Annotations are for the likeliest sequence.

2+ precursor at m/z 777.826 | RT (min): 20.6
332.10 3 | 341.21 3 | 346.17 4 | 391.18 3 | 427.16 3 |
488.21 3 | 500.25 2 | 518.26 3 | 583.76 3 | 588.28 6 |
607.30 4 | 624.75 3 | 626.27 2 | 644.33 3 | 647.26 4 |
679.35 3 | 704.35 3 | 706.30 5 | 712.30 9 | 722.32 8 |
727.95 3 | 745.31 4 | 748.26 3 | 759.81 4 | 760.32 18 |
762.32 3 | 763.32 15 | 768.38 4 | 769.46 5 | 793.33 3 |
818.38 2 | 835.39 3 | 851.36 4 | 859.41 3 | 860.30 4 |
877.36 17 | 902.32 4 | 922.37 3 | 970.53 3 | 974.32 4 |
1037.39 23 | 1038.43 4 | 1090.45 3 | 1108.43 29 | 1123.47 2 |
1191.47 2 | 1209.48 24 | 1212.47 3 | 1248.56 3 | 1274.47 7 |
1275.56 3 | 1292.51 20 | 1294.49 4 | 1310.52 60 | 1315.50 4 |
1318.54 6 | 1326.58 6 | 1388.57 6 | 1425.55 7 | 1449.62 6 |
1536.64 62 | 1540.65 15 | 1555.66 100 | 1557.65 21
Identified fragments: 391.18 -> y3+; 706.30 -> y5+; 763.32 -> y6+; 877.36 -> y7+; 1037.39 -> y8+; 1108.43 -> y9+; 1209.48 -> y10+; 1310.52 -> y11+; 712.30 -> y12++; 346.17 -> b3+; 518.26 -> b5+; 745.31 -> y6-H2O+; 1191.47 -> y10-H2O+; 1292.51 -> y11-H2O+; 647.26 -> y11-NH3++; 500.25 -> b5-H2O+
Possible identities:
1. MLTTAC[+57.0215]NGWEEDK	very high
Molecular formula: C64H99N17O24S2
Monoisotopic mass: 1553.6490 Da
Matched intensity: 37%
Cleavages seen: 9 of 12
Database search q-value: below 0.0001
Source protein: biotin synthase (PDIGIT_LOCUS2782, A0A9W4U665)
Protein's organism: Periconia digitata
Measured neutral mass: 1553.637 Da

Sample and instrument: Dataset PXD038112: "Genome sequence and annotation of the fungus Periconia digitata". Sample organism: Periconia digitata. The enzyme used for digestion was trypsin. Acquisition was done on timsTOF Pro.